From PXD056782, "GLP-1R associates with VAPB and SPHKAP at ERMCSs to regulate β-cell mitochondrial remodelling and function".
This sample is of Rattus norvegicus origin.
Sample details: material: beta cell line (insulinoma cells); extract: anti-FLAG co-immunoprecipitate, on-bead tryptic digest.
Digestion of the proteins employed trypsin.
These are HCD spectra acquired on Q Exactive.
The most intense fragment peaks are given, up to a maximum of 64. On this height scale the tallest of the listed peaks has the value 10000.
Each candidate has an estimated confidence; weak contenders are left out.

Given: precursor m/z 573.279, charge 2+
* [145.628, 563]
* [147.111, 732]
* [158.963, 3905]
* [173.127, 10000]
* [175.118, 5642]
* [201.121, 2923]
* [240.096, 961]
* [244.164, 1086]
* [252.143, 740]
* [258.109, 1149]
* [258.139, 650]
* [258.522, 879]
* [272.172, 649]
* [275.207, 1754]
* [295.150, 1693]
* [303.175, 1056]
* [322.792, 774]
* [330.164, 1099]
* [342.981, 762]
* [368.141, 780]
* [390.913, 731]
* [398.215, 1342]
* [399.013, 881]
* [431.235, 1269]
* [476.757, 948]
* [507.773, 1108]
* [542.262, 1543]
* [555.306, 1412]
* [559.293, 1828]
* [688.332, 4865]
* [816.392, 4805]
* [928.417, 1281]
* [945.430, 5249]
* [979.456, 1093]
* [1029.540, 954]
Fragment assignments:
y1 +R: 175.12
y2 +Q: 303.18
y3 +Q: 431.24
y4 +Q: 559.29
y5 +E: 688.33
y6 +Q: 816.39
y7 +E: 945.43
b2 +SL: 201.12
b3 +E: 330.16
y4-NH3: 542.26
a2: 173.13
internal-EQ-H2O: 240.10
internal-EQ: 258.11
Proposed peptides:
* SLEQEQQQR (99%)
Theoretical neutral mass: 1144.5473 Da | Intensity explained: 63% | Cleavages seen: 7 of 8 | Source protein: Prostate tumor-overexpressed gene 1 protein homolog (Ptov1, Q5U2W6) | Position in protein: 404-412 | Taxon: Rattus norvegicus | Measured neutral mass: 1144.543 Da